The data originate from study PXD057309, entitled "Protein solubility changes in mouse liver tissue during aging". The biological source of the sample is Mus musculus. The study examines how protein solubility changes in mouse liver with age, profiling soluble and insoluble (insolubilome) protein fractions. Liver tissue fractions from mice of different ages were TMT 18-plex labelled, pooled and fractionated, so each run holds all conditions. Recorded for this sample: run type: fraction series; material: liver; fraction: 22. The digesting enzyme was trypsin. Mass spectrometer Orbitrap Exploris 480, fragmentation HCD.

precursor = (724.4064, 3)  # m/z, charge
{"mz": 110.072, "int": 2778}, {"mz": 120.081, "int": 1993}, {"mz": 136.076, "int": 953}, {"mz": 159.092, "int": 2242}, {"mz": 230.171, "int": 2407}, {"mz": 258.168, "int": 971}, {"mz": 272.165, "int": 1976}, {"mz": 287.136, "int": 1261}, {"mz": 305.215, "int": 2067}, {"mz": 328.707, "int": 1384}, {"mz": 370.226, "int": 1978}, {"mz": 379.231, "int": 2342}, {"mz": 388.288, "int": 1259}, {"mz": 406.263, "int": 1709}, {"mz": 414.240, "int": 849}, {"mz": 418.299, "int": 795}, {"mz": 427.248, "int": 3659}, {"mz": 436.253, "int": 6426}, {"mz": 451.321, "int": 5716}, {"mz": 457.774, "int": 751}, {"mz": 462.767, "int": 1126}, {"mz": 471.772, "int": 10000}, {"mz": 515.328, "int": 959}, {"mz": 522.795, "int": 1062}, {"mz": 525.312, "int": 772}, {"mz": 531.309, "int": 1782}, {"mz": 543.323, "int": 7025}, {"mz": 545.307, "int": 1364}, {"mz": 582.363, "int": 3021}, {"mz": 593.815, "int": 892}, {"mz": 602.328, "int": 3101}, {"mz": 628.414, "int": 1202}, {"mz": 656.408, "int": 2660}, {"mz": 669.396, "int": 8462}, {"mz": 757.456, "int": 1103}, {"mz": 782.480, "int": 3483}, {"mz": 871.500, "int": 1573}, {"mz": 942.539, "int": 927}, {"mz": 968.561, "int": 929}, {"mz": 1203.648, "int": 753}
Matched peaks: y1 +K(+304.21) at 451.321, y2 +M at 582.363, y3 +S at 669.396, y4 +L at 782.480, y5 +W at 968.561, b1 +(+304.21)-T at 406.263, b2 +H at 543.323, b2^2 at 272.165, b3 +I at 656.408, b3^2 at 328.707, b4 +T at 757.456, b4^2 at 379.231, b5 +N at 871.500, b5^2 at 436.253, b6 +A at 942.539, b6^2 at 471.772, b7^2 +F at 545.307, b8 +N at 1203.648, b8^2 at 602.328, b2-H2O at 525.312, b4-H2O^2 at 370.226, b5-H2O^2 at 427.248, b6-H2O^2 at 462.767, b8-NH3^2 at 593.815, a2 at 515.328, a3 at 628.414, int. TNA at 287.136, imm(H) at 110.072, imm(F) at 120.081, imm(W) at 159.092, intact tag at 305.215
Hits:
1. (+304.21)-THITNAFNWLSMK(+304.21) (prob. 0.99)
Formula: C87[13C]14H157N21[15N]4O25S
Precursor error: +5.5 ppm
Bonds covered: 12 of 12
Source protein: Pregnancy zone protein (Pzp, Q61838)
Residues: 1074-1086
Protein's organism: Mus musculus